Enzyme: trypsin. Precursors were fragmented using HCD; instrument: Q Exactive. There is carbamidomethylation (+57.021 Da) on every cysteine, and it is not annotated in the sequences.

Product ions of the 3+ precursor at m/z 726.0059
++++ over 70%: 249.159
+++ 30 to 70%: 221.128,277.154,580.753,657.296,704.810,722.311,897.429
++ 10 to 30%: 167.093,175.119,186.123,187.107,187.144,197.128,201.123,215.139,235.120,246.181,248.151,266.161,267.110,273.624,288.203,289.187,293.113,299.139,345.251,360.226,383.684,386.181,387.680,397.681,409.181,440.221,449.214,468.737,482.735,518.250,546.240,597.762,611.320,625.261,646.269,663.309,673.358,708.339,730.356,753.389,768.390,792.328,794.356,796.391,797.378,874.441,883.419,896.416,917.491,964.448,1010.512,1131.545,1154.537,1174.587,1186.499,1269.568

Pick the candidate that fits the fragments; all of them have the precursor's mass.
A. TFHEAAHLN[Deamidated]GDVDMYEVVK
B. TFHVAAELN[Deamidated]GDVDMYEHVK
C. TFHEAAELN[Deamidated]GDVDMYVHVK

Answer: A

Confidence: firm, 99%
Peaks accounted for: 221.128 a2 | 246.181 y2 | 345.251 y3 | 386.181 b3 | 397.681 b7^2+ | 409.181 internal-HEAA | 482.735 y8-H2O^2+ | 597.762 b11^2+ | 657.296 b6 | 704.810 b13^2+ | 768.390 y6 | 794.356 b7 | 883.419 y7 | 964.448 y17^2+ | 1154.537 y10 | 1269.568 y11